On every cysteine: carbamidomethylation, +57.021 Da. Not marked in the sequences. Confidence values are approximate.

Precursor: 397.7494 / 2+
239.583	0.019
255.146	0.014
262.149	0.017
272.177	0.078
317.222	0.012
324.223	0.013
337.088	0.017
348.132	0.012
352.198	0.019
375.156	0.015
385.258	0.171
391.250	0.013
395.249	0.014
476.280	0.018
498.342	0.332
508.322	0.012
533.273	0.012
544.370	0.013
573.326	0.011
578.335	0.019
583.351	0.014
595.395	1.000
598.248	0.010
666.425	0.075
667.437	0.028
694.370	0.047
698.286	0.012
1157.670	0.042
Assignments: y3+ +IPR at 385.258 | y4+ +I at 498.342 | y5+ +P at 595.395 | y2-NH3+ at 255.146
Candidate sequences:
  GAAPIIPR [0.99]
Calculated monoisotopic mass: 793.4810 Da
Precursor error: +4.1 ppm
Intensity explained: 74%
Backbone bonds with an ion: 3 of 7
Precursor neutral mass: 793.484 Da
Residues the ladder does not order: G1-A3, I6-R8

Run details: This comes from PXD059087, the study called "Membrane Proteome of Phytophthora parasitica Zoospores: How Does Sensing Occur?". Derived from Phytophthora nicotianae. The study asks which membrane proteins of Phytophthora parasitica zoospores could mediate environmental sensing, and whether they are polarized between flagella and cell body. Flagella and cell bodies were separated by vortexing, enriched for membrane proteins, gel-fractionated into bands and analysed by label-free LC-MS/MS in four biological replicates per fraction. Sample conditions: material: zoospore flagella membrane fraction; time: zoospore stage; medium: V8 liquid medium, then 2% water agar for 7 days, zoospores released in water; extract: membrane-enriched (Mem-PER), SDS-PAGE gel band in-gel tryptic digest. The proteins underwent trypsin digestion. Data were collected on timsTOF Pro.